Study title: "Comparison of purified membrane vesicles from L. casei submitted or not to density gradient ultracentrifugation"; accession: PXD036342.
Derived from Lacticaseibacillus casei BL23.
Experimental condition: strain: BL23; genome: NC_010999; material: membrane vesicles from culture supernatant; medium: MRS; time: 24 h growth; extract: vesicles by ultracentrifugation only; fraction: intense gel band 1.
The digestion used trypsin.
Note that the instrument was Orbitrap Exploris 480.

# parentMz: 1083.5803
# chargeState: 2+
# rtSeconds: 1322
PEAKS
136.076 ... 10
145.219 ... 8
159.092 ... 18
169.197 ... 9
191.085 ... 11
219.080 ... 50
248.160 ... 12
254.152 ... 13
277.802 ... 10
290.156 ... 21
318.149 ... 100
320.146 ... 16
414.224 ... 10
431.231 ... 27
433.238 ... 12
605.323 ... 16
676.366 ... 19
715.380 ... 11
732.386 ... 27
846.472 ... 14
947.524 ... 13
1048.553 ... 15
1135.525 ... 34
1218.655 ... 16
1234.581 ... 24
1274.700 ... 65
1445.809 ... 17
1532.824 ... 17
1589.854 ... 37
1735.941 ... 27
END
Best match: M[Oxidation]AVIFGSGIGGLTTIQEQVTK [90%]
Mods: oxidation on M1
Elemental formula: C95H160N24O31S
Backbone bonds with an ion: 6 of 20
Protein: 3-oxoacyl-[acyl-carrier-protein] synthase 2 (fabF, A0AAN1EZM5)
Protein positions: 99-119
Taxon: Lacticaseibacillus casei
Precursor neutral mass: 2165.146 Da
Labelled peaks: 191.085 = a(2), 219.080 = b(2), 248.160 = y(2), 254.152 = b(3)-CH4SO, 290.156 = a(3), 318.149 = b(3), 431.231 = b(4), 715.380 = b(8)-CH4SO, 732.386 = y(6), 1274.700 = y(12), 1735.941 = y(17)